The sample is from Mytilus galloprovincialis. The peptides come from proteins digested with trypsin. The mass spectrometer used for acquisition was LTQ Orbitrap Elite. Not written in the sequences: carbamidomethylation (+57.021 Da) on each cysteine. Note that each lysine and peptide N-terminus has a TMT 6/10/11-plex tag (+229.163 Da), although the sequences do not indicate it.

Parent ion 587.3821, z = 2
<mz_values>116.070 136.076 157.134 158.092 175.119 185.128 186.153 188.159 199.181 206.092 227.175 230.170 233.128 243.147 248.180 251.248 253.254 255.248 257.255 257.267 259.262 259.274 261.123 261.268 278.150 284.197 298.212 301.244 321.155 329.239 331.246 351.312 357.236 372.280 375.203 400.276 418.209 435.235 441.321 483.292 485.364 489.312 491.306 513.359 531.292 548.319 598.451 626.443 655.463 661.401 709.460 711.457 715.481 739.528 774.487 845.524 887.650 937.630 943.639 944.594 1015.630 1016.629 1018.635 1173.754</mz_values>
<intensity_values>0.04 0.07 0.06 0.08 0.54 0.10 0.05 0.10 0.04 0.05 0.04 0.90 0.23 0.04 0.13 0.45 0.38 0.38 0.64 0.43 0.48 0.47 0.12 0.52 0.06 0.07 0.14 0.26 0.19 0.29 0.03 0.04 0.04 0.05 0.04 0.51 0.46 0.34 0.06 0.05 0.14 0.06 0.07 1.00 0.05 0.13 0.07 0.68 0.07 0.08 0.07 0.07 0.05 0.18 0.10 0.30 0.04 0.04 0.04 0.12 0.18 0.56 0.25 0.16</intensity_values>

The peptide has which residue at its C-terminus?
It is arginine (R).

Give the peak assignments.
175.12 → y1
435.24 → y3
548.32 → y4
661.40 → y5
774.49 → y6
845.52 → y7
329.24 → b1
400.28 → b2
513.36 → b3
626.44 → b4
739.53 → b5
158.09 → y1-NH3
321.16 → y2-NH3
418.21 → y3-NH3
531.29 → y4-NH3
301.24 → a1
372.28 → a2
485.36 → a3
598.45 → a4
1173.75 → parent
157.13 → AI-CO internal
185.13 → AI internal
199.18 → II-CO internal
227.18 → II internal
233.13 → PY-CO internal
261.12 → PY internal
298.21 → AII internal
136.08 → imm(Y)
230.17 → whole tag

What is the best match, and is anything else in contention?
VAIIIPYR (almost certain)

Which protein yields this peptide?
Beta-1,4-galactosyltransferase 1 (MGAL_10B044209, A0A8B6EX30), residues 210 to 217; the same sequence is also encoded elsewhere (other genes: 6).

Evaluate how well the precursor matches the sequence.
Calculation gives m/z 587.3815, hence an error of +1.0 ppm.